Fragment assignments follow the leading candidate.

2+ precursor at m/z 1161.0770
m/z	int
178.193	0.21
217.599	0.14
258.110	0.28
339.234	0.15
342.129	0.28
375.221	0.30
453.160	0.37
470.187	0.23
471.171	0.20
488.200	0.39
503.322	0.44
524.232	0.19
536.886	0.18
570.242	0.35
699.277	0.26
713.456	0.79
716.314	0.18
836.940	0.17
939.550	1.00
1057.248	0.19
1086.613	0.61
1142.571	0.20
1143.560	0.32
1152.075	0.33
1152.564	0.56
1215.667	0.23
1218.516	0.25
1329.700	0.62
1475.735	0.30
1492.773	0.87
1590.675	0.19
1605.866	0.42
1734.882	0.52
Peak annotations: y3 (375.221), y4 (503.322), y6 (713.456), y8 (939.550), y9 (1086.613), y10 (1215.667), y11 (1329.700), y12 (1492.773), y13 (1605.866), y14 (1734.882), b2 (258.110), b4 (488.200), b6 (716.314), y12-NH3 (1475.735), b3-NH3 (342.129), b4-H2O (470.187), b4-NH3 (471.171), b5-NH3 (570.242), b6-NH3 (699.277), b10-NH3 (1218.516), b13-H2O (1590.675), prec-H2O(2+) (1152.075), prec-NH3(2+) (1152.564)
Peptide call: QETEVELYNEFPEPIKLDK - 0.99
Chemical formula: C105H161N23O36
Theoretical neutral mass: 2320.1475 Da
Mass error: -3.5 ppm
Intensity explained: 82%
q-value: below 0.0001
Protein: Ras-related protein Rab-7a (RAB7A, P51149)
Taxon: Homo sapiens
Precursor neutral mass: 2320.139 Da
Order taken from the database: Q1-E2, T3-E4, P12-E13, P14-I15, L17-K19

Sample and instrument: The material is from Homo sapiens. Sample details: material: retinal pigment epithelium, organelle-enriched fraction; clinical group: early AMD (Minnesota Grading System stage 2). Protease for the digest: trypsin. Data acquired on Orbitrap Fusion Lumos.